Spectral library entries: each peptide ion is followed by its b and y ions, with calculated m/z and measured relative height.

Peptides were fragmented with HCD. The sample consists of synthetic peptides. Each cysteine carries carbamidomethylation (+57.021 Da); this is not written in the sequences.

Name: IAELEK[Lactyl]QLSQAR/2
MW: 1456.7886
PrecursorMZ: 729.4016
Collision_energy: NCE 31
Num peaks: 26
175.119 36 y1
185.128 100 b2
246.156 31 y2
314.171 100 b3
351.698 2 y6++
374.215 24 y3
427.255 15 b4
442.740 1 b7++
451.756 16 y7++
461.247 93 y4
516.278 5 y8++
556.298 12 b5
572.820 8 y9++
574.331 74 y5
637.341 1 y10++
672.859 1 y11++
702.389 91 y6
756.414 6 b6
884.472 12 b7
902.505 85 y7
1031.548 90 y8
1084.589 1 b9
1144.632 50 y9
1273.675 29 y10
1283.684 1 b11
1344.712 13 y11

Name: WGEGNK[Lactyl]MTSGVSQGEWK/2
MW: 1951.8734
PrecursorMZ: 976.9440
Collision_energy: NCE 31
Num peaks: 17
147.113 100 y1
244.108 26 b2
333.192 37 y2
462.235 30 y3
519.256 24 y4
532.229 5 b9++
605.282 7 y11++
734.347 20 y6
744.331 21 b6
790.872 4 y14++
875.372 11 b7
890.437 17 y8
1078.516 56 y10
1209.557 47 y11
1219.541 5 b11
1409.673 11 y12
1523.716 12 y13

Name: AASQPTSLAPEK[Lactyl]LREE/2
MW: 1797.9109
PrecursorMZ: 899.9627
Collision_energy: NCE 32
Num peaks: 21
143.081 31 b2
148.060 1 y1
230.114 10 b3
358.172 8 b4
433.204 9 y3
522.272 4 y8++
546.288 11 y4
556.273 4 b6
643.305 3 b7
721.380 18 y12++
746.404 10 y5
756.389 8 b8
785.410 4 y13++
875.447 2 y6
924.479 2 b10
972.500 100 y7
1043.537 30 y8
1156.621 13 y9
1243.653 11 y10
1344.701 12 y11
1441.753 55 y12

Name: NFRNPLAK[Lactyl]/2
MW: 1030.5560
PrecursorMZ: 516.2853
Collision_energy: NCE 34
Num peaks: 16
219.134 100 y1
262.119 3 b2
266.635 4 b4++
290.171 75 y2
315.161 8 b5++
371.703 1 b6++
403.255 2 y3
407.222 1 b7++
418.220 19 b3
500.308 5 y4
532.263 64 b4
629.315 8 b5
742.399 56 b6
770.452 18 y6
813.437 52 b7
917.520 4 y7

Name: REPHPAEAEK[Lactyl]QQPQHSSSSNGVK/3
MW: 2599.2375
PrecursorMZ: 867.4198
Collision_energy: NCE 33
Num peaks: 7
147.113 19 y1
520.263 56 b4
737.358 55 b12++
765.374 49 y8
1017.475 38 b9
1127.544 100 y11
1227.573 27 b22++

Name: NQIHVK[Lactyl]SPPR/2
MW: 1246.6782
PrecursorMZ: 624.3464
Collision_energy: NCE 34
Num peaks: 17
175.119 13 y1
243.109 66 b2
272.172 3 y2
356.193 18 b3
369.224 29 y3
446.754 47 y7++
456.257 26 y4
493.252 22 b4
503.296 13 y8++
592.320 9 b5
656.373 58 y5
755.441 60 y6
792.436 8 b6
879.468 6 b7
892.500 100 y7
976.521 2 b8
1005.584 39 y8

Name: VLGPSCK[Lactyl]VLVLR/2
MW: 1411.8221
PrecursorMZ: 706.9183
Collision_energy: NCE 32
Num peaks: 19
175.119 82 y1
213.160 29 b2
270.181 13 b3
288.203 55 y2
387.271 32 y3
407.710 1 b7++
500.355 42 y4
513.786 8 b9++
523.805 1 y8++
599.424 45 y5
600.842 100 y10++
614.297 14 b6
619.862 2 b11++
799.540 30 y6
814.413 4 b7
1026.565 3 b9
1125.634 1 b10
1143.655 1 y9
1200.677 6 y10

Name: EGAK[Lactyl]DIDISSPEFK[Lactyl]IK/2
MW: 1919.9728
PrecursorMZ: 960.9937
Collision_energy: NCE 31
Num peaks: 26
147.113 52 y1
187.071 8 b2
260.197 43 y2
458.225 46 b4
460.313 35 y3
573.251 27 b5
607.381 18 y4
618.330 3 y10++
686.336 20 b6
801.362 14 b7
831.399 31 b14++
832.443 2 y13++
833.477 69 y6
887.941 1 b15++
914.447 10 b8
920.509 33 y7
1007.541 100 y8
1120.625 32 y9
1185.563 1 b11
1235.652 69 y10
1348.736 20 y11
1461.674 1 b13
1463.763 23 y12
1661.791 13 b14
1663.879 1 y13
1774.875 6 b15

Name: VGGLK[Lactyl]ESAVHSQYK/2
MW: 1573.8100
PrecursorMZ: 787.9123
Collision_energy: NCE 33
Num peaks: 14
147.113 34 y1
214.119 54 b3
310.176 24 y2
327.203 13 b4
525.267 39 y4
527.319 23 b5
624.815 45 y10++
662.326 60 y5
738.378 32 y13++
761.394 16 y6
832.431 22 y7
919.463 90 y8
1048.506 100 y9
1248.622 54 y10

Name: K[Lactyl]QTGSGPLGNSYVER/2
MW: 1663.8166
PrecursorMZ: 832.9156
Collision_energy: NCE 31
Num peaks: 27
175.119 22 y1
304.162 13 y2
329.182 86 b2
430.230 26 b3
469.241 4 y8++
517.767 5 y9++
550.273 1 b11++
566.293 5 y4
574.283 6 b5
589.794 1 y11++
631.305 8 b6
653.325 13 y5
668.828 4 y13++
767.368 8 y6
824.390 60 y7
898.463 1 b9
937.474 8 y8
1012.506 1 b10
1034.526 38 y9
1091.548 52 y10
1099.538 1 b11
1178.580 21 y11
1235.601 46 y12
1262.601 3 b12
1336.649 100 y13
1464.708 7 y14
1490.712 1 b14

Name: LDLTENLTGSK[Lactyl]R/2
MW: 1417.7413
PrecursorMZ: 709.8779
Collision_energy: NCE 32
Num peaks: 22
175.119 33 y1
229.118 37 b2
342.202 12 b3
375.235 13 y2
443.250 15 b4
462.267 10 y3
488.757 3 y8++
519.289 62 y4
539.280 2 y9++
572.293 4 b5
595.822 2 y10++
620.336 100 y5
653.336 1 y11++
686.336 6 b6
733.420 41 y6
799.420 7 b7
847.463 47 y7
900.467 2 b8
976.506 60 y8
1077.553 43 y9
1190.638 11 y10
1305.664 9 y11

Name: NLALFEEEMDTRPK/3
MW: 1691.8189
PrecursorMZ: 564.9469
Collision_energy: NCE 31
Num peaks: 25
147.113 9 y1
228.134 100 b2
244.166 12 y2
251.161 4 y4++
299.171 20 b3
374.195 3 y6++
400.267 7 y3
412.255 4 b4
438.716 1 y7++
501.314 25 y4
503.237 3 y8++
567.758 15 y9++
616.341 21 y5
641.293 23 y10++
688.366 4 b6
697.835 13 y11++
733.353 23 y12++
747.382 16 y6
789.895 3 y13++
817.409 1 b7
876.424 15 y7
1005.467 17 y8
1134.510 17 y9
1281.578 9 y10
1293.567 1 b11

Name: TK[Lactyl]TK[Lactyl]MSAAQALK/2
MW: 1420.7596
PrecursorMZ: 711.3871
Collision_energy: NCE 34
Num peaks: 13
147.113 32 y1
260.197 17 y2
302.171 95 b2
331.234 10 y3
403.219 29 b3
459.293 9 y4
530.330 22 y5
601.367 17 y6
603.335 9 b4
688.399 60 y7
819.439 77 y8
1019.555 37 y9
1120.603 100 y10